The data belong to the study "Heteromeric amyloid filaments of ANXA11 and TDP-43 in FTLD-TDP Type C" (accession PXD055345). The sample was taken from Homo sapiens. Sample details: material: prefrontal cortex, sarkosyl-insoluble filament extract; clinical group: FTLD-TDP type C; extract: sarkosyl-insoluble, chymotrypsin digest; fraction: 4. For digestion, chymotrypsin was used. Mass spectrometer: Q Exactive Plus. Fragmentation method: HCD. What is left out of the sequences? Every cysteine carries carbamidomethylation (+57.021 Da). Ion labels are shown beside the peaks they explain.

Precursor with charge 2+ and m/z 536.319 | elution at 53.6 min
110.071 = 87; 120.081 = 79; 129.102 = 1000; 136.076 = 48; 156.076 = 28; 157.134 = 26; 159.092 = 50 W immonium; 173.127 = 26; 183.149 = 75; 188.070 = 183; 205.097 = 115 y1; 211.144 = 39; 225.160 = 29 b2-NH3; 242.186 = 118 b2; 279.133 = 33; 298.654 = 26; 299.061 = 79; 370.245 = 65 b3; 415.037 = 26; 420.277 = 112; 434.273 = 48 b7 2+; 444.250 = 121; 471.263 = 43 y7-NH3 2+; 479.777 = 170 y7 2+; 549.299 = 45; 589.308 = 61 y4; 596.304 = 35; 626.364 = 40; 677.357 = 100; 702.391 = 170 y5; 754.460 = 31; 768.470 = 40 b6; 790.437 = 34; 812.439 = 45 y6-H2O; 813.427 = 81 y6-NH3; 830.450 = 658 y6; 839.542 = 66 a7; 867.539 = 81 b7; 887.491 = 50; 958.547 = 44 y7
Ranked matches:
1. LKQIREVW [99%]
PTMs: none
Theoretical neutral mass: 1070.6237 Da
Share of listed intensity explained: 45%
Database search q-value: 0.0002
Residues the ladder does not order: R5-E6